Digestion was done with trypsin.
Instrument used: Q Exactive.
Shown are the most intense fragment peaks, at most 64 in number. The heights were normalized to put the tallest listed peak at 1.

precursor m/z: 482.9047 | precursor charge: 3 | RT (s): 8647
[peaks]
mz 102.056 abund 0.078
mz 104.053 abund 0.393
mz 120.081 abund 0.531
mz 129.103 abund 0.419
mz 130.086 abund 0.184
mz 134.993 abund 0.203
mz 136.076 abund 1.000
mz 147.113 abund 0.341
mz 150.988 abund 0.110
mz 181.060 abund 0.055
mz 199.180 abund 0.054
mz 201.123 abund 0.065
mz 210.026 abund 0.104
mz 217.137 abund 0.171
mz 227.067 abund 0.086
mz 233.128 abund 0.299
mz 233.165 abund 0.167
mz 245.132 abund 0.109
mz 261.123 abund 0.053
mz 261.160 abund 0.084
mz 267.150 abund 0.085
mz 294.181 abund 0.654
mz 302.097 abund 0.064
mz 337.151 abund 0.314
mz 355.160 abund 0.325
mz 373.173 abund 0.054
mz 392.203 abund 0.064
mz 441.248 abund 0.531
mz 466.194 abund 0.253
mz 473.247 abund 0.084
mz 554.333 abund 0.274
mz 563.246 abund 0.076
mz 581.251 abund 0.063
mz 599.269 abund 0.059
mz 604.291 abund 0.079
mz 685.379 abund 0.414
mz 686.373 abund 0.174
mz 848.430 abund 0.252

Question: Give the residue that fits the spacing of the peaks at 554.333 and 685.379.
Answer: The spacing comes out at 131.046. That corresponds to methionine (M), residue mass 131.040.

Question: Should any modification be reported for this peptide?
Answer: No reportable modification.

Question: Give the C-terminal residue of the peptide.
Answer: Lysine, K.

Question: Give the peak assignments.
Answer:
mz,ion
147.113,y1
294.181,y2
441.248,y3
554.333,y4
685.379,y5
848.430,y6
473.247,y7^2
302.097,b3
599.269,b6
129.103,y1-H2O
130.086,y1-NH3
227.067,b2-H2O
581.251,b6-H2O
102.056,a1
201.123,internal-VT
217.137,internal-MI-CO
233.128,internal-PY-CO
233.165,internal-IF-CO
245.132,internal-MI
261.123,internal-PY
261.160,internal-IF
373.173,internal-DGVT
392.203,internal-MIF
104.053,Imm-M
120.081,Imm-F
136.076,Imm-Y

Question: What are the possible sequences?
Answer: EDGVTPYMIFFK - firm, 99%

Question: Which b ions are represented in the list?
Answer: b3 and b6.

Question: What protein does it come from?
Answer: Translationally-controlled tumor protein (TPT1, P13693), residues 153 to 164.

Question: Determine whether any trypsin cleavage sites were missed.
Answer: No, none.

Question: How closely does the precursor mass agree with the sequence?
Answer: The deviation from the calculated m/z of 482.9040 is +1.5 ppm.